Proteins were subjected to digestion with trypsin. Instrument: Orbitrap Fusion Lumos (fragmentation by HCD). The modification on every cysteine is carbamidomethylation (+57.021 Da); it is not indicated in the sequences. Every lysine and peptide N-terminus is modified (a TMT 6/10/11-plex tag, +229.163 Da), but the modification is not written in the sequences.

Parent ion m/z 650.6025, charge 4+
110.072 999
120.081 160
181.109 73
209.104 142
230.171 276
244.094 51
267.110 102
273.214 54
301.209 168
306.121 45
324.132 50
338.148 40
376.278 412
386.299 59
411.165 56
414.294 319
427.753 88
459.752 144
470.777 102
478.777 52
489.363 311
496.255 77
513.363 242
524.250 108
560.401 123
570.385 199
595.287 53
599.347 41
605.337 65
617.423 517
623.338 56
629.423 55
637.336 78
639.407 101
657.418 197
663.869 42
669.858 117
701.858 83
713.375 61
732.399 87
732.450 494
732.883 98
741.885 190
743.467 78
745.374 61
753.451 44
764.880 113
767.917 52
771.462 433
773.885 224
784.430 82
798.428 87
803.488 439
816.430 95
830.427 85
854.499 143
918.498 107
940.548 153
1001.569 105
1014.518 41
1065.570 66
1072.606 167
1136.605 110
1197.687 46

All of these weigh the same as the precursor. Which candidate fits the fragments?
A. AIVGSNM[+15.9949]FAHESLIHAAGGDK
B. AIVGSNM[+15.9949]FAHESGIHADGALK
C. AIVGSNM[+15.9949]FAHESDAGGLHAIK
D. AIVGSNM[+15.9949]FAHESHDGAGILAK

Candidate B: AIVGSNM[+15.9949]FAHESGIHADGALK. Matched b and y fragment ions: 19 for A, 27 for B, 20 for C and 19 for D.

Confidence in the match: 99%
Fragment assignments: 110.072 imm(H), 120.081 imm(F), 181.109 int(AH-CO), 209.104 int(AH), 230.171 cleaved tag, 244.094 int(ADG), 267.110 int(HE), 273.214 a1, 301.209 b1, 324.132 int(HAD), 338.148 int(AHE), 376.278 y1, 386.299 a2, 411.165 int(HESG), 414.294 b2, 470.777 y7^2, 489.363 y2, 513.363 b3, 560.401 y3, 570.385 b4, 599.347 y10^2, 617.423 y4, 629.423 a5, 637.336 b10^2, 639.407 b5-H2O, 657.418 b5, 663.869 y11^2, 701.858 b11^2, 732.399 y12^2, 732.450 y5, 743.467 a6, 745.374 b12^2, 753.451 b6-H2O, 764.880 b13-H2O^2, 767.917 y13^2, 771.462 b6, 773.885 b13^2, 803.488 y6, 830.427 b14^2, 854.499 b7-CH4SO, 918.498 b7, 940.548 y7, 1001.569 b8-CH4SO, 1065.570 b8, 1072.606 b9-CH4SO, 1136.605 b9, 1197.687 y10